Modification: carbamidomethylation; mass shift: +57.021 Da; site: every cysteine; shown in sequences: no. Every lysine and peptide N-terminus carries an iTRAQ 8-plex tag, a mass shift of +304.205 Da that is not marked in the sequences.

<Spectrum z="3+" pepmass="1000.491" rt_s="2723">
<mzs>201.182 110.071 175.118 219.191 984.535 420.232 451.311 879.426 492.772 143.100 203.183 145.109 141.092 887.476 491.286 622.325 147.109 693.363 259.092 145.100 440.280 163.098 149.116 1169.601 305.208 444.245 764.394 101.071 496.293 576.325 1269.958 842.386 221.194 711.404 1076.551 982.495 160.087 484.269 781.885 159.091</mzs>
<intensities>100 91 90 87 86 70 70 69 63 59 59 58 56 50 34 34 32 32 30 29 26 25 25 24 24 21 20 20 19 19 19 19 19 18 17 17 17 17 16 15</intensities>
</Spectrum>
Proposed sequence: WMAADFSNQEQAFANPPFFAHIR
Estimated probability: 90%
Mods: only the fixed ones; Theoretical neutral mass: 2998.4491 Da; Matched intensity: 43%; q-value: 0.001; Protein match: Chromophore lyase CpcT/CpeT 1 (cpcT1, B0JQ95); Residues: 13-35; Species: Microcystis aeruginosa; Observed mass: 2998.451 Da
Labelled peaks: 110.071 is Imm-H, 175.118 is y1, 984.535 is y8, 879.426 is b5, 492.772 is y8²⁺, 887.476 is y7, 491.286 is b1, 622.325 is b2, 693.363 is b3, 1169.601 is y10, 305.208 is cleaved tag, 444.245 is y7²⁺, 764.394 is b4, 101.071 is Imm-Q, 496.293 is y4, 159.091 is Imm-W

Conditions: The analysed material came from Microcystis aeruginosa. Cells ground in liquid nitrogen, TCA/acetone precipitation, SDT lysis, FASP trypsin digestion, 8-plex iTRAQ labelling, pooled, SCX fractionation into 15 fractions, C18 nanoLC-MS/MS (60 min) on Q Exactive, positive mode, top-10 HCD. Conditions of this sample: strain: FACHB-905; material: cells; medium: BG-11 with varied phosphorus; time: 7 days; mixed conditions: phosphorus 5.4 mg/L (2 replicates), 0.054 mg/L (3 replicates), 0 mg/L (3 replicates); fraction: SCX fraction 10. Protease for the digest: trypsin. The fragmentation method was HCD, and the measurements were made on Q Exactive HF.